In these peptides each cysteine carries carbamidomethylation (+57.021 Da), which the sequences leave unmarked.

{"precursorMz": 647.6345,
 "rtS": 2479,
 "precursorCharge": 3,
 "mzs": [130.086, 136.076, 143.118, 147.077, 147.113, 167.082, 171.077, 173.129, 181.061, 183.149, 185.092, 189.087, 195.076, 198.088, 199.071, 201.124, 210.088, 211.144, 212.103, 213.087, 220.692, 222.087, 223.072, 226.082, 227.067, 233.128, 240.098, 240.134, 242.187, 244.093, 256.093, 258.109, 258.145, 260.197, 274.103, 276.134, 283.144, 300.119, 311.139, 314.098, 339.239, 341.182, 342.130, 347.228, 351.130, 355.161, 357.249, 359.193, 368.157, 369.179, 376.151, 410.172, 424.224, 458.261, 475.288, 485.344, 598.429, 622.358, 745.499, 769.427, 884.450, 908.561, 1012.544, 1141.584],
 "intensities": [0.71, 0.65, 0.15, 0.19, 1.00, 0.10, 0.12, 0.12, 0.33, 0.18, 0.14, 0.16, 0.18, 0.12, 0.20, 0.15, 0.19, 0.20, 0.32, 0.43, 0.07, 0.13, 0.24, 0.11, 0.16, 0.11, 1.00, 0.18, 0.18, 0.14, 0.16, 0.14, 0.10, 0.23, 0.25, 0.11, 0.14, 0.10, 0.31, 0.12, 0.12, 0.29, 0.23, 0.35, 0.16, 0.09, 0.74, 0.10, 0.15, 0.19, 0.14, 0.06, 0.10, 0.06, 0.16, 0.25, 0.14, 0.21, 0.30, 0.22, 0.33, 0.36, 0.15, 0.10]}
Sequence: EQQDSPDEKDFFQSLK
Confidence: near certain, 99%
Modified residues: none | Elemental formula: C84H125N21O32 | Precursor mass error: +0.9 ppm | Explained intensity: 37% | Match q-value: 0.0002 | Species: Equus caballus | Measured neutral mass: 1939.882 Da
Interpreted peaks: 130.086 = y1-NH3; 147.113 = y1; 240.098 = b2-H2O; 242.187 = y2-H2O; 258.109 = b2; 260.197 = y2; 300.119 = internal-DSP; 342.130 = internal-PDE; 347.228 = y3; 368.157 = b3-H2O; 410.172 = internal-DFF; 458.261 = y4-NH3; 475.288 = y4; 622.358 = y5; 769.427 = y6; 884.450 = y7; 1012.544 = y8; 1141.584 = y9
Probable second peptide in the scan: ESGLYFIKPLK, 2+, precursor 647.88. Ions: 274.103 = b3; 357.249 = y3; 485.344 = y4; 598.429 = y5; 745.499 = y6; 908.561 = y7

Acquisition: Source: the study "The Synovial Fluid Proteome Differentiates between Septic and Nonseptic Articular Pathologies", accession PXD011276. This sample is of Equus caballus origin. Sample details: material: synovial fluid; health: healthy; collection: post mortem, abattoir; extract: ProteoMiner low-abundance protein enrichment, on-bead tryptic digest. Proteins were subjected to digestion with trypsin. Instrument for these spectra: Q Exactive.